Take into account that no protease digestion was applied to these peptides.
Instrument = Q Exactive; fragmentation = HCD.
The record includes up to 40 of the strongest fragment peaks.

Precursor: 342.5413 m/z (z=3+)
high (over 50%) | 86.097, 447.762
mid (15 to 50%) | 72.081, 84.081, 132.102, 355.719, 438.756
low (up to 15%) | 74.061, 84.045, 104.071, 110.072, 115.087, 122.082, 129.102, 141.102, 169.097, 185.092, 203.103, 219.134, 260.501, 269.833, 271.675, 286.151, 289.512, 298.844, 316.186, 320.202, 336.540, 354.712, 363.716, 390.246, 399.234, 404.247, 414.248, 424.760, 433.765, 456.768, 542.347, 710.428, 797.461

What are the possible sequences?
KERKPAPVT, probability 99%

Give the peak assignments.
b6²⁺ 355.72
Imm-V 72.08
Imm-K-NH3 84.08
b7²⁺ 404.25
y2 219.13
precursor-H2O³⁺ 336.54
b6 710.43
b4²⁺ 271.68
Imm-T 74.06
Imm-E-H2O 84.05
b5²⁺ 320.20
y3 316.19
b4 542.35
b3 414.25

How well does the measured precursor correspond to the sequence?
theoretical_mz=342.5416; error=-0.8 ppm.

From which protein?
Spermatogenesis-associated protein 31C1 (SPATA31C1, P0DKV0), residues 1030 to 1038; the same sequence is also encoded elsewhere (other genes: 1).

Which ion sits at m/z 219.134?
The peak at m/z 219.134 is the ion y2, which here means the last 2 residues (VT), charge 1+.

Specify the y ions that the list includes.
y2 and y3.